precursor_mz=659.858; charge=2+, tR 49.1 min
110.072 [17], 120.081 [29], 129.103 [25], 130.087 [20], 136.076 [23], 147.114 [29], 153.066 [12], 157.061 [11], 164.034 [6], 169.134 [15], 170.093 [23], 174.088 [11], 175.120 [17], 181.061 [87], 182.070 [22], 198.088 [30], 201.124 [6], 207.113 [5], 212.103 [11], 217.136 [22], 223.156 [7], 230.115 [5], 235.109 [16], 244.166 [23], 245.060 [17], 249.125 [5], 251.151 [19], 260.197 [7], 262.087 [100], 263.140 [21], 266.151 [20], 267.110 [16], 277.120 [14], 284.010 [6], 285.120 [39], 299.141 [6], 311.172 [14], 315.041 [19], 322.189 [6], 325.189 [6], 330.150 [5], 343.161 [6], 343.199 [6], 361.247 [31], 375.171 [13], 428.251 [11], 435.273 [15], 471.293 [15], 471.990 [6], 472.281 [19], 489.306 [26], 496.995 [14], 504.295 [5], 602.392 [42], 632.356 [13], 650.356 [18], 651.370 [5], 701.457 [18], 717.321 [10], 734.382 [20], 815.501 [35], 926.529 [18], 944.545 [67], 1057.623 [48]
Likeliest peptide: NM[Oxidation]IENVIQTLK
Confidence: very high, 99%
Bond coverage: 9 of 10 | Source protein: Protein inturned (INTU, Q9ULD6) | Location: 402-412 | Taxon: Homo sapiens | Neutral mass: 1317.701 Da
Peak annotations:
129.103  y1-H2O+
130.087  y1-NH3+
147.114  y1+
198.088  b2-CH4SO+
212.103  QT-H2O internal
230.115  QT internal
245.060  b2-NH3+
260.197  y2+
262.087  b2+
311.172  b3-CH4SO+
325.189  IQT-H2O internal
343.161  ENV internal
343.199  IQT internal
361.247  y3+
375.171  b3+
471.293  y4-H2O+
472.281  y4-NH3+
489.306  y4+
602.392  y5+
701.457  y6+
717.321  b6+
815.501  y7+
926.529  y8-H2O+
944.545  y8+
1057.623  y9+

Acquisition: Species: Homo sapiens. Proteins were proteolysed with trypsin. Fragmentation: HCD.